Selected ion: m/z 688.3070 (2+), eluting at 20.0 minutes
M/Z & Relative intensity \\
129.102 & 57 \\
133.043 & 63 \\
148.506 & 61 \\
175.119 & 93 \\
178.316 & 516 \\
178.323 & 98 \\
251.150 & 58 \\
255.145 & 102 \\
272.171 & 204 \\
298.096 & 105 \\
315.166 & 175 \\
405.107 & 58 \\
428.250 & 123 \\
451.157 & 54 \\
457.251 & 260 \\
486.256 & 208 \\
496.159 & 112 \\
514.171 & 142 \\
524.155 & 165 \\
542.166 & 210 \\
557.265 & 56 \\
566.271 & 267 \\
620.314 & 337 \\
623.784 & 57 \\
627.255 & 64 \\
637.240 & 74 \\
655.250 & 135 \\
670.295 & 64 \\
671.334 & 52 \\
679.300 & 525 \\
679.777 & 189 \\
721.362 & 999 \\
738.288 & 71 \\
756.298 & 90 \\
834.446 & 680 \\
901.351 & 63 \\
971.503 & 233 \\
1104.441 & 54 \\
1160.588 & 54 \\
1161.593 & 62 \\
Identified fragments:
133.043: immonium C(cam)
175.119: y1
251.150: HL internal
255.145: y2-NH3
272.171: y2
298.096: C[+57.0215]H internal
405.107: b3
457.251: y4
486.256: y8²⁺
514.171: a4
524.155: b4-H2O
542.166: b4
557.265: y9-H2O²⁺
566.271: y9²⁺
620.314: y5
623.784: y10²⁺
627.255: a5
637.240: b5-H2O
655.250: b5
679.300: precursor-H2O²⁺
721.362: y6
738.288: b6-H2O
756.298: b6
834.446: y7
901.351: b7-H2O
971.503: y8
1104.441: b9
Proposed sequence: EDC[+57.0215]HLTYGQPR - 0.99
Modifications: carbamidomethylation on C3
Molecular formula: C57H86N18O20S
Bond coverage: 9 of 10
Observed mass: 1374.599 Da
Stretches of unproven order: G8-Q9

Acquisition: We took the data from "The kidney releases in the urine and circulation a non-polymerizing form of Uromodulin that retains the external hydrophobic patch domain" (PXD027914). The peptides come from proteins digested with trypsin. The method of fragmentation was HCD.